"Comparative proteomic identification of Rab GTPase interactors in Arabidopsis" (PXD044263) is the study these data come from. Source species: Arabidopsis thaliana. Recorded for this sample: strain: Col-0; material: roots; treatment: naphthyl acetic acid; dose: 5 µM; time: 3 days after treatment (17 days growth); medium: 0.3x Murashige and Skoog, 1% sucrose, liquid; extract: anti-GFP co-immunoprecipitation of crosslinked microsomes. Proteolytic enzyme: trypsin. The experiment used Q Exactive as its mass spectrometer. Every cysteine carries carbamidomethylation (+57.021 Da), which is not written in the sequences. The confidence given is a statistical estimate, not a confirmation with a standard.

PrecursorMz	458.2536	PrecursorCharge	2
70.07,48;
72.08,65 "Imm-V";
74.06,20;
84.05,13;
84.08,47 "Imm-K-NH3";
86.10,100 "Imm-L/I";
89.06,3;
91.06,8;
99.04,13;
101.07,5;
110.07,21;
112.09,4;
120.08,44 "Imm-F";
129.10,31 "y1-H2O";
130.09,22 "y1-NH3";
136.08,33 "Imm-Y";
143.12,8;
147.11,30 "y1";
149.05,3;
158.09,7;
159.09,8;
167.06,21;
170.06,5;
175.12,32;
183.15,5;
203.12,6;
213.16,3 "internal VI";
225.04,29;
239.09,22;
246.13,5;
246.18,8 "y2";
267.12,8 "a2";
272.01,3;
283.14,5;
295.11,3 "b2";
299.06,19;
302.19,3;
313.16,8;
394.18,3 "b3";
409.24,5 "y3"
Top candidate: M[+15.9949]FVIYVK
Posterior probability: 0.98
PTMs: oxidation on M1
Elemental formula: C45H70N8O10S
Monoisotopic mass: 914.4936 Da
Precursor error: -1.0 ppm
Explained intensity: 55%